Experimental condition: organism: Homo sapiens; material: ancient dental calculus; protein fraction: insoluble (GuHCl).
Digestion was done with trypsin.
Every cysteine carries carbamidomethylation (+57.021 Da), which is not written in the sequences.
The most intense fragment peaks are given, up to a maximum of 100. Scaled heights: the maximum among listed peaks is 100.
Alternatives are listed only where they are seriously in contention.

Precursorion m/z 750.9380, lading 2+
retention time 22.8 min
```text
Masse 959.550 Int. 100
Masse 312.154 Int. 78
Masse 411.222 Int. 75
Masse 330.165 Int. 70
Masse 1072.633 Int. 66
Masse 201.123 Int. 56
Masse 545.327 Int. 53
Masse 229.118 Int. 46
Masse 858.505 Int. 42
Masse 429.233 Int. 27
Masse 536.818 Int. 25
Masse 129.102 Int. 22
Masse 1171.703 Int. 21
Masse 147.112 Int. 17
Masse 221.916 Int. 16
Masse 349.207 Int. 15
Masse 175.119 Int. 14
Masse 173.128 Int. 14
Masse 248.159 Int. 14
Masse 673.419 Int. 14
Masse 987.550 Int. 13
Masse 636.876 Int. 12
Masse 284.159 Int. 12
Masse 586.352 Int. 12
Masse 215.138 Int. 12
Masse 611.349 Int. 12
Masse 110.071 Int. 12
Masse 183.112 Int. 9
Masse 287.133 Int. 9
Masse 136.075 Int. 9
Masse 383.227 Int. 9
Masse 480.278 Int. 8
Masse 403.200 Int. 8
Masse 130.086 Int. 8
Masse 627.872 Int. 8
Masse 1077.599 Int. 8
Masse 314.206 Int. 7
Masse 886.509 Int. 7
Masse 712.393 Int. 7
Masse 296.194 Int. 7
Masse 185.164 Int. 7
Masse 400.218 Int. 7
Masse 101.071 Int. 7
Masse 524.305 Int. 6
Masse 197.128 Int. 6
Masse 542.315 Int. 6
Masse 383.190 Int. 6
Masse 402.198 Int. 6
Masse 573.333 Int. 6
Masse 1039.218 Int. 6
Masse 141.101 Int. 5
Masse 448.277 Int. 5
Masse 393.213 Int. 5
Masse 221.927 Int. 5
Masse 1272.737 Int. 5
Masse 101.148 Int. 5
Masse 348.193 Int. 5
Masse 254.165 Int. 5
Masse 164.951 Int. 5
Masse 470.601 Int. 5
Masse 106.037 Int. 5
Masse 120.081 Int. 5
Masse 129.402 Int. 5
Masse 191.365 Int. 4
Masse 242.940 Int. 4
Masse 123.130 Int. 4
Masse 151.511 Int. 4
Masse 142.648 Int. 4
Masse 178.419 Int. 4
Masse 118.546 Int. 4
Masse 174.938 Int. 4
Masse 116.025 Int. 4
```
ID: DLTVITGQKPVTTK - 99%
Modifications: none
Chemical formula: C66H117N17O22
Precursor mass error: +3.7 ppm
Bond coverage: 11 of 13
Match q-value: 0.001
Observed mass: 1499.861 Da
Explained peaks:
y9	959.550
b3-H2O	312.154
b4-H2O	411.222
b3	330.165
y10	1072.633
a2	201.123
y5	545.327
b2	229.118
y8	858.505
b4	429.233
y10^2+	536.818
y1-H2O	129.102
y11	1171.703
y1	147.112
y3	349.207
y2	248.159
y6	673.419
y12^2+	636.876
y11^2+	586.352
internal-LT	215.138
internal-TGQ	287.133
y9^2+	480.278
y1-NH3	130.086
y12-H2O^2+	627.872
internal-LTV	314.206
internal-LTV-H2O	296.194
internal-ITGQ	400.218
imm Q	101.071
b5-H2O	524.305
internal-PV	197.128
b5	542.315
y4	448.277
y12	1272.737